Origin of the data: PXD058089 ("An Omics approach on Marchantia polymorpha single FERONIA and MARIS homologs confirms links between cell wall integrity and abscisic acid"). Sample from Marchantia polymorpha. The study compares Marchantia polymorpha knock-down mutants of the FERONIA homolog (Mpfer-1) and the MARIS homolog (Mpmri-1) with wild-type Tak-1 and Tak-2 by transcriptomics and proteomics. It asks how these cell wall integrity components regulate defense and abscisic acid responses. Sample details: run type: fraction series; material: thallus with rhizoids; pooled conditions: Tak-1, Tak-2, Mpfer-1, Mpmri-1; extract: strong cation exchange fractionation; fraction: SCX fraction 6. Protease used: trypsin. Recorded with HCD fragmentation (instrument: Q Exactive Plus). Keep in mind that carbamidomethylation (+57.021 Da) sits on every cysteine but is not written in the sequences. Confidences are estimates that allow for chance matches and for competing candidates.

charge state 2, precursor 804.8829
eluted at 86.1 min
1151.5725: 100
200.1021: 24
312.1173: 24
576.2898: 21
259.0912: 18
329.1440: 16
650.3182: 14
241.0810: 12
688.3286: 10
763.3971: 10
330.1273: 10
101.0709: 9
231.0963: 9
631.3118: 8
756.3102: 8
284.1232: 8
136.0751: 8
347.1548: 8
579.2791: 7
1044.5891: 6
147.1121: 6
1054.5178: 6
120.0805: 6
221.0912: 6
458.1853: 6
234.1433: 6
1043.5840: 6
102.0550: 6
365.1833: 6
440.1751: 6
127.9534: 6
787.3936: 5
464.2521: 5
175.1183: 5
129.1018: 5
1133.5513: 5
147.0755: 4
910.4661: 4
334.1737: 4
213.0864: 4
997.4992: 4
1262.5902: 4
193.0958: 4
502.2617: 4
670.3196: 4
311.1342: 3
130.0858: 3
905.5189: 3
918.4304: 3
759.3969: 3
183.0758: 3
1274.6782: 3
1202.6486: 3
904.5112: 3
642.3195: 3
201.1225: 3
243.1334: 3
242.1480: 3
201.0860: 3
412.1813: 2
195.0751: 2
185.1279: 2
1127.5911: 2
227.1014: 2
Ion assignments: y1 (147.1121), y2 (234.1433), y3 (365.1833), y4 (464.2521), y5 (579.2791), y6 (650.3182), y7 (763.3971), y8 (910.4661), y9 (997.4992), y10 (1054.5178), y11 (1151.5725), y11(2+) (576.2898), b2 (259.0912), b3 (330.1273), b4 (458.1853), y1-H2O (129.1018), y1-NH3 (130.0858), y11-H2O (1133.5513), y12-H2O(2+) (631.3118), b2-H2O (241.0810), b3-H2O (312.1173), b4-H2O (440.1751), a1 (102.0550), a2 (231.0963), EA-H2O internal (183.0758), LA internal (185.1279), AQ internal (200.1021), EA internal (201.0860), EAQ-H2O internal (311.1342), EAQ internal (329.1440), PGSFL internal (502.2617), imm. Q (101.0709), imm. F (120.0805)
Candidates, best first:
1) EEAQPGSFLADVMSK, probability 0.99
Bond coverage: 13 of 14
Precursor neutral mass: 1607.751 Da
Order not fixed by the main ion series: none